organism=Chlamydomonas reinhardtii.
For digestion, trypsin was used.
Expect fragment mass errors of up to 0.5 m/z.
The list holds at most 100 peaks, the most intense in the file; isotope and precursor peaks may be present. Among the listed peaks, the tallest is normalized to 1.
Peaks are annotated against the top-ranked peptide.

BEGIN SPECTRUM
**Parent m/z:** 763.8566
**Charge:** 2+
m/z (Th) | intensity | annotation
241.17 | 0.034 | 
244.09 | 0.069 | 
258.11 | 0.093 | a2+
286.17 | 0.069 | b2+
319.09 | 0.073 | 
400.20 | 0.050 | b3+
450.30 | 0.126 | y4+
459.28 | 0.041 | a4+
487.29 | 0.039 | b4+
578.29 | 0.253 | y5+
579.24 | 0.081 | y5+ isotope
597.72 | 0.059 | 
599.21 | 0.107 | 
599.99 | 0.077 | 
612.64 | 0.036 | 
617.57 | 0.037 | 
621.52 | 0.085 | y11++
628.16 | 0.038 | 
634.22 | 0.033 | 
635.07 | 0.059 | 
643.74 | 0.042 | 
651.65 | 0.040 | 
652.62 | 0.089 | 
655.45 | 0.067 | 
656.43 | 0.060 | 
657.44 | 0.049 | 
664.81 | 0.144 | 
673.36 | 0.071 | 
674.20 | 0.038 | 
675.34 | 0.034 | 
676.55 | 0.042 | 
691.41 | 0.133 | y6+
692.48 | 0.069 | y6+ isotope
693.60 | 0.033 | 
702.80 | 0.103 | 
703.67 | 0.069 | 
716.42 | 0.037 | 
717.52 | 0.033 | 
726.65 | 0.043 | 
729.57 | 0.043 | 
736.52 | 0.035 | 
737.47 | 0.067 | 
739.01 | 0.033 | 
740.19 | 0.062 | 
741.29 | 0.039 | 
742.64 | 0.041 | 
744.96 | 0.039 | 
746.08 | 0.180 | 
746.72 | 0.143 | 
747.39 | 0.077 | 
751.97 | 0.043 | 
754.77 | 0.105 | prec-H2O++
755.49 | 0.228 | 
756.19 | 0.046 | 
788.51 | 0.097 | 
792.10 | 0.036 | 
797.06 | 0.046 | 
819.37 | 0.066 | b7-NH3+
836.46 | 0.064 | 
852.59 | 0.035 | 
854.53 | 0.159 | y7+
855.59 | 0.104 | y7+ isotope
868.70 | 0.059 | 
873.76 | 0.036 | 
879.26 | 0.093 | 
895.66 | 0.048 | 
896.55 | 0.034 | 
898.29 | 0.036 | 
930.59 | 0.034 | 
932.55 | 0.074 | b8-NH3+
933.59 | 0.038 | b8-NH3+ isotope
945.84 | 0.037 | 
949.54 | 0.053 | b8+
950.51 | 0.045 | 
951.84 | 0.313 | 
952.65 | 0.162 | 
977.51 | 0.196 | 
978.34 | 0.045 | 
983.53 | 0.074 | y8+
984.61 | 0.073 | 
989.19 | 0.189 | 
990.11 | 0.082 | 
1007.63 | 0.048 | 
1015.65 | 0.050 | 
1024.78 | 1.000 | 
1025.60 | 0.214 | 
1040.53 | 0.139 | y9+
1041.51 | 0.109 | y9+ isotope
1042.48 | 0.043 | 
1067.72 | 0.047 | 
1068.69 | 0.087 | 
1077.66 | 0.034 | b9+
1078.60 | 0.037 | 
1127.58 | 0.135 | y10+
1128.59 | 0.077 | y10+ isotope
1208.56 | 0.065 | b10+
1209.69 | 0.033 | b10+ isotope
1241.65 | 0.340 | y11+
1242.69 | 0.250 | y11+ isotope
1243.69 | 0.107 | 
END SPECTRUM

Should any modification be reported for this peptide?
None to report.

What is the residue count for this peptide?
It has 13 residues.

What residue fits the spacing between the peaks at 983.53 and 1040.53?
A difference of 57.00 is observed; it matches glycine (G), residue mass 57.02.

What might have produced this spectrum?
#1 WVNSGEYIQMSGR, very high

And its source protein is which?
Uncharacterized protein (CHLRE_06g289950v5, A0A2K3DQ74), residues 534 to 546.

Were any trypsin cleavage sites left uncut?
It has none.

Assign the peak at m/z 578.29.
The peak at m/z 578.29 is assigned to y5+, which represents the last 5 residues (QMSGR), charge 1+.

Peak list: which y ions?
y4, y5, y6, y7, y8, y9, y10 and y11.